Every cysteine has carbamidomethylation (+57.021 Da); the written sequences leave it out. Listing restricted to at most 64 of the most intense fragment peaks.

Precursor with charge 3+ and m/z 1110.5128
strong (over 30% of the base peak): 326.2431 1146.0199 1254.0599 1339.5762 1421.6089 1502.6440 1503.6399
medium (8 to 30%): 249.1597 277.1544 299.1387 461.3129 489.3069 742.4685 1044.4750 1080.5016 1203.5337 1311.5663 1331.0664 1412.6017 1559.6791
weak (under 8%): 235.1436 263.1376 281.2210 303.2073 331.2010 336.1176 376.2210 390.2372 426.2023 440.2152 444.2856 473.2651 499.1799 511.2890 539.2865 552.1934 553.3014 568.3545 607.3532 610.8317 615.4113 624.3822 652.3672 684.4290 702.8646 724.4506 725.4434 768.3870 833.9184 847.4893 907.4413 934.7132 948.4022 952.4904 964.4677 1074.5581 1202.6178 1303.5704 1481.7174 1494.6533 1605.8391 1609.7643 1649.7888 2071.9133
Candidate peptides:
#1 VLLYYGDTDMACNFMMGQQFSDQLGLRR 0.90
Mods: only the fixed ones | Elemental formula: C144H221N39O44S4 | Calculated mass: 3328.5137 Da | Error: +0.8 ppm | Cleavages seen: 10 of 27 | Taxon: Caenorhabditis elegans | Residues the ladder does not order: V1-L3, G6-A11, G17-D22, Q23-R28
Marked peaks: y6 742.4685, y12^2 702.8646, y13^2 768.3870, y14^2 833.9184, y15^2 907.4413, y16^2 964.4677, y17^2 1044.4750, y23^2 1339.5762, y25^2 1502.6440, b3 326.2431, b4 489.3069, b5 652.3672, y6-NH3 725.4434, y9-NH3 1074.5581, y10-NH3 1202.6178, y14-NH3 1649.7888, y23-NH3^2 1331.0664, y24-NH3^2 1412.6017, a4 461.3129, int YGD 336.1176, int LLY 390.2372, int LYY 440.2152, int YYGD 499.1799, int LLYY 553.3014

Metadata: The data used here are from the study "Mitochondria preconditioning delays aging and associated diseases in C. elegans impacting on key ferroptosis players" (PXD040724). Derived from Caenorhabditis elegans. The sample: material: whole worms; extract: tryptic digest of worm lysate. Digestion: trypsin. Acquisition instrument: Q Exactive.